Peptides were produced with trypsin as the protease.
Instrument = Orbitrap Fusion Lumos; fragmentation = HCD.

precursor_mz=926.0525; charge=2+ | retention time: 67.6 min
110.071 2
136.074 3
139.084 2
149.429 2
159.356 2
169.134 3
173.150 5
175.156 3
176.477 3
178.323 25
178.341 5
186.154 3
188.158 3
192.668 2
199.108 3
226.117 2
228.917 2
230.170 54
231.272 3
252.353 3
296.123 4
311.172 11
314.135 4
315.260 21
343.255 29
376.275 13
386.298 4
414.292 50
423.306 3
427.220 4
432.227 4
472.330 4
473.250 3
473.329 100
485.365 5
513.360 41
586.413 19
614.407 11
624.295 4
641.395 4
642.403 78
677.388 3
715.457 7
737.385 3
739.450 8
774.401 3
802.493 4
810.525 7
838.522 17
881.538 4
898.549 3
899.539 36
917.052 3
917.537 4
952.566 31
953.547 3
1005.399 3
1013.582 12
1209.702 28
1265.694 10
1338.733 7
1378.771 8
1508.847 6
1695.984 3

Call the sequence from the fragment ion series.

Neutral mass 1850.090 Da (precursor m/z 926.0525, 2+).

y ladder (C-terminus first), start = water + proton (19.018):
y1 376.275: +357.257 = K(+229.16)
y2 473.329: +97.054 = P
y3 586.413: +113.084 = L/I
y4 715.457: +129.044 = E
y5 802.493: +87.036 = S
y6 899.539: +97.046 = P
y7 1013.582: +114.043 = N
y9 1209.702: +196.120 = a gap (could be P + V, in either order)
y(n) 1508.847: +299.145 = a gap (could be L/I + W, in either order)
End of the y ladder to MH+: 342.25 = L/I with the terminal +229.16

Series: b; read from: N-terminus; start: a proton (1.007):
b1 343.255: +342.248 = L/I with the terminal +229.16
b2 414.292: +71.037 = A
b3 513.360: +99.068 = V
b4 642.403: +129.043 = E
b5 739.450: +97.047 = P
b6 838.522: +99.072 = V
b7 952.566: +114.044 = N
b(n) 1265.694: +313.128 = a stretch of undetermined residues
b(n) 1378.771: +113.077 = L/I
From the end of the b ladder to the whole peptide (MH+, less water): 454.32 = a gap (could be K(+229.16) + P, in either order)

This spectrum was matched to (tmt)-IAVEPVNPSELPK(tmt), which has a computed mass of 1850.092 Da. These steps cannot tell L from I.

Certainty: high
Fragment annotation:
| m/z | ion |
|---|---|
| 230.170 | intact tag |
| 296.123 | int(PSE-H2O) |
| 311.172 | int(PVN) |
| 314.135 | int(PSE) |
| 315.260 | a1 |
| 343.255 | b1 |
| 376.275 | y1 |
| 386.298 | a2 |
| 414.292 | b2 |
| 427.220 | int(PSEL) |
| 473.329 | y2 |
| 485.365 | a3 |
| 513.360 | b3 |
| 586.413 | y3 |
| 614.407 | a4 |
| 624.295 | int(PVNPSE) |
| 642.403 | b4 |
| 715.457 | y4 |
| 739.450 | b5 |
| 802.493 | y5 |
| 810.525 | a6 |
| 838.522 | b6 |
| 899.539 | y6 |
| 917.052 | p-H2O^2+ |
| 917.537 | p-NH3^2+ |
| 952.566 | b7 |
| 1013.582 | y7 |
| 1209.702 | y9 |
| 1265.694 | b10 |
| 1378.771 | b11 |
| 1508.847 | y12 |